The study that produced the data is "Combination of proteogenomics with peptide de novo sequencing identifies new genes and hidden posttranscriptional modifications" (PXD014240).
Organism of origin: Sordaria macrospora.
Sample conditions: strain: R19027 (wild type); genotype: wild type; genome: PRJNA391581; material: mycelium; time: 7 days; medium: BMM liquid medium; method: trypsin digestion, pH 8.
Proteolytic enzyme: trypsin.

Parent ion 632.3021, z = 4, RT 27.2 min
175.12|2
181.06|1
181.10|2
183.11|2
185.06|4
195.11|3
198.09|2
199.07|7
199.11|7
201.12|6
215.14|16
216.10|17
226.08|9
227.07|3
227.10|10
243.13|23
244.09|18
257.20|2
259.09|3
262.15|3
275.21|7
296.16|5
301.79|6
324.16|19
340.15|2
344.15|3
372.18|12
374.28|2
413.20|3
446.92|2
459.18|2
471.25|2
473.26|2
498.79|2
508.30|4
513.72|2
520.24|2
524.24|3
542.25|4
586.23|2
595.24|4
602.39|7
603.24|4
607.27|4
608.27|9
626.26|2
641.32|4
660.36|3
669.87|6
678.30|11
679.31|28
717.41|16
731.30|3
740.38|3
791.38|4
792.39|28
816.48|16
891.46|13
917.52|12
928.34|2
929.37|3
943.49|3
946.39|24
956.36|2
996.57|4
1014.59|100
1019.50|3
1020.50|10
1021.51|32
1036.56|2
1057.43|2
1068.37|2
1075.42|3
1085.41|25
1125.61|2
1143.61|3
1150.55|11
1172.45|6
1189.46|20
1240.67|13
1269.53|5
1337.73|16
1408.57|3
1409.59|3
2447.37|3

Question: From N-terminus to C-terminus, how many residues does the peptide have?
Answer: Length: 22 residues.

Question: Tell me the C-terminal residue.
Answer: Lysine (K)

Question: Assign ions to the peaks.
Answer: 275.21: y2 +KK; 374.28: y3 +V; 602.39: y5 +EV; 717.41: y6 +D; 816.48: y7 +V; 917.52: y8 +T; 1014.59: y9 +P; 1143.61: y10 +E; 1240.67: y11 +P; 1337.73: y12 +P; 244.09: b2 +NE; 459.18: b4 +NT; 1189.46: b10; 595.24: b10++; 257.20: y2-H2O; 996.57: y9-H2O; 498.79: y9-H2O++; 1125.61: y10-H2O; 660.36: y12-H2O++; 226.08: b2-H2O; 227.07: b2-NH3; 1172.45: b10-NH3; 586.23: b10-H2O++; 216.10: a2; 181.10: internal-PT-H2O; 183.11: internal-TV-H2O; 195.11: internal-PP; 199.11: internal-PT; 201.12: internal-TV; 227.10: internal-EP; 324.16: internal-EPP; 344.15: internal-VDE; 413.20: internal-PTVD; 542.25: internal-PTVDE; 641.32: internal-PTVDEV

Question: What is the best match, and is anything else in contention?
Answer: NENTQSRDDEPPEPTVDEVVKK (confidence 0.99)
Apparently also in the isolation window: IEEVLASEESR (2+), giving 175.12: y1; 243.13: b2; 262.15: y2; 372.18: b3; 471.25: b4; 520.24: y4; 607.27: y5; 678.30: y6; 791.38: y7; 1019.50: y9